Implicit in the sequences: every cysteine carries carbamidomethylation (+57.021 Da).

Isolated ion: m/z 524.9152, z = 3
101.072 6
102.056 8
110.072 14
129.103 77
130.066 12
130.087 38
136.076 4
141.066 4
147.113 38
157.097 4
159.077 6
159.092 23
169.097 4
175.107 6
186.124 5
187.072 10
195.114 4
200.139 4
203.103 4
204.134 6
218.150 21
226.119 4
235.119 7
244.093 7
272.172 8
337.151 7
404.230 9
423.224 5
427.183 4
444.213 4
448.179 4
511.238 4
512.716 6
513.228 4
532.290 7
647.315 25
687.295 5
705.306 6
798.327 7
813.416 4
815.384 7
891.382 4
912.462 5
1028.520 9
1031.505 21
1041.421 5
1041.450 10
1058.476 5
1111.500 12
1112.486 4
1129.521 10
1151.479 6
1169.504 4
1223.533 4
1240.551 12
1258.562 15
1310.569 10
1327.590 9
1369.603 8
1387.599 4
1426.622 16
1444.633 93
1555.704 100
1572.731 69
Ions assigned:
ion	m/z
Imm-Q	101.072
Imm-E	102.056
y1-H2O+	129.103
y1-NH3+	130.087
y1+	147.113
int(GE-CO)	159.077
Imm-W	159.092
b2-NH3+	169.097
b2+	186.124
int(GE)	187.072
y2-H2O+	200.139
y2+	218.150
int(DQ)	244.093
y3+	404.230
b4-NH3+	427.183
b4+	444.213
b9-NH3++	512.716
y4+	532.290
y5+	647.315
b12-NH3++	705.306
b7+	798.327
b9+	1041.450
y9+	1129.521
b10+	1169.504
y10-H2O+	1240.551
y10+	1258.562
y11-H2O+	1369.603
b12+	1426.622
y12+	1444.633
parent+	1572.731
Putative peptide: KGEEQN[Ammonia-loss]EKDQWAK (55%); KGEEQ[Ammonia-loss]NEKDQWAK (20%)
The site of the modification is ambiguous.

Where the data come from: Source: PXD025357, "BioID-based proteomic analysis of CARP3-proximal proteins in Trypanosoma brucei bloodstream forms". The origin of the sample is Trypanosoma brucei. Experimental condition: material: cells; time: bloodstream form. The digestion used trypsin. MS instrument: Q Exactive. Where isotope peaks gave a fragment's charge, it was converted to its singly charged m/z.